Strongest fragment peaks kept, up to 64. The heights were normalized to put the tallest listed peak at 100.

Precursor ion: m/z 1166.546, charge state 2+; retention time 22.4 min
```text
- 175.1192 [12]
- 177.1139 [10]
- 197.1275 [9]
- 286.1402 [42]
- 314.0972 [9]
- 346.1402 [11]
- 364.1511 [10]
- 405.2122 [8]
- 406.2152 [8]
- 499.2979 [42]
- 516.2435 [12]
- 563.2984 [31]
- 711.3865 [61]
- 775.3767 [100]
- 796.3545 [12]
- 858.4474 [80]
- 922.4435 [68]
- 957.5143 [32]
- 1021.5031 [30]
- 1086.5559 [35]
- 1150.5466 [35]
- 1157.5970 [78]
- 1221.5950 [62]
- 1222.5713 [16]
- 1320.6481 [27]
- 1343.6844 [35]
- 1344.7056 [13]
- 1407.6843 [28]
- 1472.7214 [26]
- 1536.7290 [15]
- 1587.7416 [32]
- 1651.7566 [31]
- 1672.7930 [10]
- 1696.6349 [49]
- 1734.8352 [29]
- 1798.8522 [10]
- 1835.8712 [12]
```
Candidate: LGDFTFDESVAEVFPDM[Oxidation]IQR, probability 0.99
Modifications: oxidation on M17
Formula: C104H154N24O35S
Explained intensity: 75%
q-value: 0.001
Assigned peaks:
175.1192,y1 +R
563.2984,y4 +M[Oxidation]IQ
775.3767,y6 +PD
922.4435,y7 +F
1021.5031,y8 +V
1150.5466,y9 +E
1221.5950,y10 +A
1320.6481,y11 +V
1407.6843,y12 +S
1536.7290,y13 +E
1651.7566,y14 +D
1798.8522,y15 +F
286.1402,b3 +LGD
796.3545,b7
499.2979,y4-64
858.4474,y7-64
957.5143,y8-64
1086.5559,y9-64
1157.5970,y10-64
1734.8352,y15-64
1835.8712,y16-64
516.2435,b5-18
346.1402,internal-DFT-18
364.1511,internal-DFT

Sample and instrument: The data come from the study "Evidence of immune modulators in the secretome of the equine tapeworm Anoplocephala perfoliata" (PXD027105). Sample conditions: organism: Anoplocephala perfoliata; material: excretory-secretory products (culture supernatant of adult worms); medium: supplemented DMEM; time: 5 h in vitro maintenance. Peptides were generated by digestion with trypsin. Instrument = Q Exactive HF.